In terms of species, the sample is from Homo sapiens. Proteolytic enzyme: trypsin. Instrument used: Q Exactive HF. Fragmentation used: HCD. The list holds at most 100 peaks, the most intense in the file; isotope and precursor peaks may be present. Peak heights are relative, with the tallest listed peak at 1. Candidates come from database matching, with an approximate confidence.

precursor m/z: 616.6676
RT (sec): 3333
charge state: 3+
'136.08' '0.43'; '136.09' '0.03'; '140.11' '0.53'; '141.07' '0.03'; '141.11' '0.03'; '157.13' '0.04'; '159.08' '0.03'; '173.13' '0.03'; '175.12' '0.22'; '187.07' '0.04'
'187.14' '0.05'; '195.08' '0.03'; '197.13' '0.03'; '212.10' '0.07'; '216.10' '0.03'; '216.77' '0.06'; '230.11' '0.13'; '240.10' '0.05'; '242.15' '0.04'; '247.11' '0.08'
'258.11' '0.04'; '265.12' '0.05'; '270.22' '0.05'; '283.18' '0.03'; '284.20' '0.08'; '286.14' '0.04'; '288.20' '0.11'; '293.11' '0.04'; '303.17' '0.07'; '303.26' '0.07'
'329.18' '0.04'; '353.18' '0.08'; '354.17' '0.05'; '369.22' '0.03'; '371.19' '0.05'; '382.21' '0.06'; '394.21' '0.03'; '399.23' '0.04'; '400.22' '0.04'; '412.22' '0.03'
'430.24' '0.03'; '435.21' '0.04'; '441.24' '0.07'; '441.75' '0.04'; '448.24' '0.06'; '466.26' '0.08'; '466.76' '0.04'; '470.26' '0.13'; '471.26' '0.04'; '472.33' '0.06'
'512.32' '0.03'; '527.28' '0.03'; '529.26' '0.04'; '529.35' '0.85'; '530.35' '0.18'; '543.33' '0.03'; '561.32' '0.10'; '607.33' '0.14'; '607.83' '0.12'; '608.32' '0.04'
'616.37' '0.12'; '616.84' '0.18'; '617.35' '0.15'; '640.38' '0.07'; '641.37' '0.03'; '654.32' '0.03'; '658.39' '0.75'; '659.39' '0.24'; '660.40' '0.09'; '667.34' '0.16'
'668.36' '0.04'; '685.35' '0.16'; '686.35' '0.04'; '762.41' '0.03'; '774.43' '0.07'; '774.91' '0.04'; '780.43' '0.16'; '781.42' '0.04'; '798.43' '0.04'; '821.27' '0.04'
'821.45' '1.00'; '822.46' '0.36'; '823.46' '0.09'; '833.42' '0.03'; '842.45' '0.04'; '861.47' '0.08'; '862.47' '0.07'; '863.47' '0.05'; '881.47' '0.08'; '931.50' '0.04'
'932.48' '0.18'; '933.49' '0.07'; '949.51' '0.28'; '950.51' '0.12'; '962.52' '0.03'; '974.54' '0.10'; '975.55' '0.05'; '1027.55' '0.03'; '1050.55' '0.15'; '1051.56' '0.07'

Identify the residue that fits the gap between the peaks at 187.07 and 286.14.
For a gap of 99.07, the match is valine (V), with residue mass 99.07.

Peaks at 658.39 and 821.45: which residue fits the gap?
The two peaks differ by 163.06; this matches tyrosine (Y), residue mass 163.06.

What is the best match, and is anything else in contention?
ADVK[Propionyl]GGTLTQYEGK[Propionyl]LR
Conf.: very likely
Lower-ranked matches: -

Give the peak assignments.
Imm-Y 136.08
a2 159.08
y1 175.12
b2 187.07
int. TQ-H2O 212.10
int. GGT 216.10
int. TQ 230.11
int. K[Propionyl]G 242.15
int. YE-CO 265.12
int. VK[Propionyl] 284.20
b3 286.14
y2 288.20
int. YE 293.11
int. GGTL 329.18
int. EGK[Propionyl]-H2O 353.18
int. EGK[Propionyl] 371.19
int. DVK[Propionyl] 399.23
int. K[Propionyl]GGT 400.22
b9-H2O²⁺ 441.24
b9-H2O²⁺ M+1 441.75
y7-H2O²⁺ 466.26
y7-H2O²⁺ M+1 466.76
b4 470.26
b4 M+1 471.26
y3 472.33
y4-NH3 512.32
b5 527.28
y4 529.35
y4 M+1 530.35
y5-H2O 640.38
y5-NH3 641.37
y5 658.39
y5 M+1 659.39
y5 M+2 660.40
b7-H2O 667.34
b7 685.35
b8-H2O 780.43
b8 798.43
y6 821.45
y6 M+1 822.46
y6 M+2 823.46
b9-H2O 881.47
y7-H2O 931.50
y7-NH3 932.48
y7-NH3 M+1 933.49
y7 949.51
y7 M+1 950.51
y8 1050.55
y8 M+1 1051.56

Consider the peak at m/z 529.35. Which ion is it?
At m/z 529.35: y4, corresponding to the last 4 residues (GKLR), charge 1+.

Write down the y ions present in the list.
y1, y2, y3, y4, y5, y6, y7 and y8.

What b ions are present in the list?
b2, b3, b4, b5, b7 and b8.